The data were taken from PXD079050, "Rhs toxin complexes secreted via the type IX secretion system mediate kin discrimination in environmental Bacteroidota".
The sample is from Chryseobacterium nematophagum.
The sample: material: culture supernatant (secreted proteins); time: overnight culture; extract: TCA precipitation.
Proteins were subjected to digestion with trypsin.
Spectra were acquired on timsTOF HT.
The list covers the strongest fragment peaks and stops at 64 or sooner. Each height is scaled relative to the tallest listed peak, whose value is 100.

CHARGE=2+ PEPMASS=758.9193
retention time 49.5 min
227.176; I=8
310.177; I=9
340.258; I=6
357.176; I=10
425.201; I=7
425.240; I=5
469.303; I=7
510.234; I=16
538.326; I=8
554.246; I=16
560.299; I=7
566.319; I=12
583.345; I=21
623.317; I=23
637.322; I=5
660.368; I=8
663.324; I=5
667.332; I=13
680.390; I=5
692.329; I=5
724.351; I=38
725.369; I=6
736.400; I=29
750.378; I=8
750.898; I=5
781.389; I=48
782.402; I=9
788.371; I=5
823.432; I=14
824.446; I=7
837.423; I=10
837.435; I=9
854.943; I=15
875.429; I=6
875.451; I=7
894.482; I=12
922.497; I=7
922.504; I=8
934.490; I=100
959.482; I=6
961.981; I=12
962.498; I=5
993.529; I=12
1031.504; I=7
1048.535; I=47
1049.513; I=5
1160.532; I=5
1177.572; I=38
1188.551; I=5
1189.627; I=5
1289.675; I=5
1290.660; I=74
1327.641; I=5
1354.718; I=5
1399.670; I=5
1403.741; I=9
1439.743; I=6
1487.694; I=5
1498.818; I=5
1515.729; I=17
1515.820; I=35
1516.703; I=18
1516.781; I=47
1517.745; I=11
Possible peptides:
  LILENPIGLEDYK: near certain
Modifications: none; Elemental formula: C70H113N15O22; Monoisotopic mass: 1515.8185 Da; Bonds covered: 11 of 12; Observed mass: 1515.824 Da
Labelled peaks: b2 227.176; y2 310.177; b3 340.258; int LEN 357.176; y3 425.201; b4 469.303; y4 554.246; b5-NH3 566.319; b5 583.345; y11-NH3^2 637.322; y5 667.332; y6 724.351; y7 837.435; y8 934.490; y9-NH3 1031.504; y9 1048.535; y10 1177.572; y11 1290.660; y12 1403.741